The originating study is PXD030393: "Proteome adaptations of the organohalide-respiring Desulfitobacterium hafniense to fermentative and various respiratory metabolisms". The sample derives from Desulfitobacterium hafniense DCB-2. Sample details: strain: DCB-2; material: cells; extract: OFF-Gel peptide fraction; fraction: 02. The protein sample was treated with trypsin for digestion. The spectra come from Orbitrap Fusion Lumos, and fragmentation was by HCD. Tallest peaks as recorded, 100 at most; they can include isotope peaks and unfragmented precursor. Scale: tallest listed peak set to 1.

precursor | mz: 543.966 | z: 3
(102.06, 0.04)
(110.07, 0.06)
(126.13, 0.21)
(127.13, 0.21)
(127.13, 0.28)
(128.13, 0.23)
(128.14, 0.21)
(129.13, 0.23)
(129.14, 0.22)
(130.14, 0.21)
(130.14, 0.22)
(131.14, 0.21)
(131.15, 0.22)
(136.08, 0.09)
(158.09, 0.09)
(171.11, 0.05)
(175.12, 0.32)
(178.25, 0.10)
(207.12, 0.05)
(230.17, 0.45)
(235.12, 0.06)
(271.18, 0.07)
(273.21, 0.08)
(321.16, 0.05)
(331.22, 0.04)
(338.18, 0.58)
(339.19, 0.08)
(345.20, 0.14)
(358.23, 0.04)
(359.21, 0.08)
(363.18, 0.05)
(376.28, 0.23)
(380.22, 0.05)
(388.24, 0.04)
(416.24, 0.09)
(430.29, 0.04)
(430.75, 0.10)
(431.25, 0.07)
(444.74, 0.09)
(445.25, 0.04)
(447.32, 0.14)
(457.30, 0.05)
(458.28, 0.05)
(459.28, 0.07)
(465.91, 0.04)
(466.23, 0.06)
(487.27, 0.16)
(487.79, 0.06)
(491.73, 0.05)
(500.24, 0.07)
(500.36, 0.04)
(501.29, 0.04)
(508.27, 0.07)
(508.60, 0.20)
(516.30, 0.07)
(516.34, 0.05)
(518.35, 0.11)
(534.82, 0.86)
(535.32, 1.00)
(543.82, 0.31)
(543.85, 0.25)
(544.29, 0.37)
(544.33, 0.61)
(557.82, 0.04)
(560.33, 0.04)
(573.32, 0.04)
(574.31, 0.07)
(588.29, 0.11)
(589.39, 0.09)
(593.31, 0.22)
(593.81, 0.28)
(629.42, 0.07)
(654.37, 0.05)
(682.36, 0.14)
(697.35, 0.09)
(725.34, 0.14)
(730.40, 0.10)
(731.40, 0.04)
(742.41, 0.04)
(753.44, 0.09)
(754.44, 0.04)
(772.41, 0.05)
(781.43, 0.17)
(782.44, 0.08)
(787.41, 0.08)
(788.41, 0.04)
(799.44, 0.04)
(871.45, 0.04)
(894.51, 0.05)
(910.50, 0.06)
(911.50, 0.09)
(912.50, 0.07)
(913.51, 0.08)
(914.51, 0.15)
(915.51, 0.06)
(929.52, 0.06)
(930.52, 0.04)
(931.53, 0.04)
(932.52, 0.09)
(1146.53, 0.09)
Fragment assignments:
175.12 → y(1)
787.41 → y(7)
574.31 → b(3)
730.40 → b(5)
158.09 → y(1)-NH3
102.06 → imm(E)
230.17 → whole tag
126.13 → reporter ion
127.13 → reporter ion
127.13 → reporter ion
128.13 → reporter ion
128.14 → reporter ion
129.13 → reporter ion
129.14 → reporter ion
130.14 → reporter ion
130.14 → reporter ion
131.14 → reporter ion
131.15 → reporter ion
731.40 → b(5) 13C
788.41 → y(7) 13C
Best match: (tmt)-NETVGLGANELQR
Confidence: fairly confident
Mods: a TMT 6/10/11-plex tag on the N-terminus
Theoretical neutral mass: 1628.8685 Da
Species: Desulfitobacterium hafniense
Measured neutral mass: 1628.876 Da